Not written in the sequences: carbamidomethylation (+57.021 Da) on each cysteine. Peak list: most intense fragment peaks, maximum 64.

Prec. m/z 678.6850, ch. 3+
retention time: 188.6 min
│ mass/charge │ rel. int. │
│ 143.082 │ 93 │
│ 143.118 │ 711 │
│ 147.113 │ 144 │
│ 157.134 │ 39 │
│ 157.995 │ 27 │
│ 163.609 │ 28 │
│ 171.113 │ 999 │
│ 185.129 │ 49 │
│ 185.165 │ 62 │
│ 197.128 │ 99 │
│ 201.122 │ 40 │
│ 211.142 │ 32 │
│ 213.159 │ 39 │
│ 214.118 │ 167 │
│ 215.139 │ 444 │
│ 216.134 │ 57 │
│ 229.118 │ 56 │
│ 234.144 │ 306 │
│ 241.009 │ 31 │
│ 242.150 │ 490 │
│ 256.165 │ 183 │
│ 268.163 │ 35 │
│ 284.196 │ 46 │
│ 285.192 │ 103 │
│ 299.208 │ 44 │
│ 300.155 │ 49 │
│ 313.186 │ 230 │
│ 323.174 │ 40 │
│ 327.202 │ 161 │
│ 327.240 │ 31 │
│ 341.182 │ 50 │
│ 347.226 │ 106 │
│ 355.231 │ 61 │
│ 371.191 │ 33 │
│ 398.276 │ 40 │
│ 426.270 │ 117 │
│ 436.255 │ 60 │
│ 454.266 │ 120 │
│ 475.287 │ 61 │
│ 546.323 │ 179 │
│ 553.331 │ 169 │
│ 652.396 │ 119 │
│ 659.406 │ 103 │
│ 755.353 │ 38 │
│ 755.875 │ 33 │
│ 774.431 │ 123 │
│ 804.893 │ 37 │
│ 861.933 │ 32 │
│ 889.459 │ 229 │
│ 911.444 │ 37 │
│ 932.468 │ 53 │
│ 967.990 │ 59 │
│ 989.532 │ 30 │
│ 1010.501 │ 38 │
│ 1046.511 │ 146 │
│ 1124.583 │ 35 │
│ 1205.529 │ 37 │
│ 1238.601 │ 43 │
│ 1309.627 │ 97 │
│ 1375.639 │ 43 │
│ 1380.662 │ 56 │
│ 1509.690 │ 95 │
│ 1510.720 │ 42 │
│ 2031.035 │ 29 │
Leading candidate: VAAALVEAANNVDDLAGALSK, carrying a sodium ion in place of a proton (+21.982 Da) at an undetermined site, probability 0.90
Observed mass: 2033.033 Da
Matched peaks: b2 at 171.113 | a2 at 143.118 | b3 at 242.150 | y2 at 234.144 | b4 at 313.186 | internal AAL at 256.165 | y6 at 546.323 | internal NV at 214.118 | internal AAAL at 327.202 | y1 at 147.113 | y8 at 774.431 | b5 at 426.270 | y3 at 347.226 | a4 at 285.192 | y7 at 659.406 | y13 at 1309.627 | y15 at 1509.690 | internal AA at 143.082 | internal LV-28 at 185.165 | y5 at 475.287 | internal AALV at 355.231 | y20^2+ at 967.990 | y2-18 at 216.134 | internal VE at 229.118 | y14 at 1380.662 | y19^2+ at 932.468 | internal AL at 185.129 | internal VEA at 300.155 | internal ALV at 284.196 | y12 at 1238.601 | b14 at 1375.639 | y4-17^2+ at 201.122 | a5 at 398.276 | internal LV at 213.159 | internal AL-28 at 157.134 | y15^2+ at 755.353 | y10 at 1010.501 | y9 at 911.444 | y16^2+ at 804.893 | internal VEAA at 371.191

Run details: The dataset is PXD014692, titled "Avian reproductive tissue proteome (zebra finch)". The sample material stems from Taeniopygia guttata. The sample: run type: fraction series; extract: RIPA buffer protein extract, SDS-PAGE in-gel tryptic digest. Enzymatic digestion was performed using trypsin. Run on Q Exactive, fragmented with HCD.